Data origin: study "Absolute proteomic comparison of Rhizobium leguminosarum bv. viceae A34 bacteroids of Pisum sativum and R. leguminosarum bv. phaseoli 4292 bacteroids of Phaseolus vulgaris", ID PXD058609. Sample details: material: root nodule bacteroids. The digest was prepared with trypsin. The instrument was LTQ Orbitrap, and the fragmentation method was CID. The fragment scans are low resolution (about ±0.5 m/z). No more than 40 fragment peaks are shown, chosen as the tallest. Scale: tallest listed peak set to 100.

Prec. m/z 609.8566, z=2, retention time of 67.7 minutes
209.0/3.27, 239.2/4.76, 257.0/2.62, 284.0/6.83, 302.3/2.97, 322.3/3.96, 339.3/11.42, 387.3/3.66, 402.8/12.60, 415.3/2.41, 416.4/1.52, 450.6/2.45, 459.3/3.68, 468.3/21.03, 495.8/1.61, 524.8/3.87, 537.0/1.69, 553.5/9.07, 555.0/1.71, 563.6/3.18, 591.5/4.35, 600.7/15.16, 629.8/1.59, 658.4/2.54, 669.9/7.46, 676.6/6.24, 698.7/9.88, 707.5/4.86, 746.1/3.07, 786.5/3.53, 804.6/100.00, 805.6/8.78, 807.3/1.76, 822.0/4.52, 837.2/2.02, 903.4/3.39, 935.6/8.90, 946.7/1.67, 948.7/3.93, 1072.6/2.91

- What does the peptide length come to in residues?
  A total of 11 residues.

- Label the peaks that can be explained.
  y4 at 563.6 | y6 +GS at 707.5 | y7 +P at 804.6 | y7++ at 402.8 | y8 +M at 935.6 | y8++ at 468.3 | y9++ +I at 524.8 | y10++ +G at 553.5 | b4 at 415.3 | b10 at 1072.6 | y7-H2O at 786.5 | a4 at 387.3 | parent-H2O++ at 600.7 | y7 M+1 at 805.6

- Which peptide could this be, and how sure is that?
  #1 IGIMPGSIFRK [99%]

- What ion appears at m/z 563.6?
  m/z 563.6, ion y4, the last 4 residues (IFRK), charge 1+.

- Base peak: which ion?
  Assignment for m/z 804.6: y7, i.e. the last 7 residues (PGSIFRK), charge 1+.

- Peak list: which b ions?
  b4 and b10.

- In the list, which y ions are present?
  y4, y6, y7, y8, y9 and y10.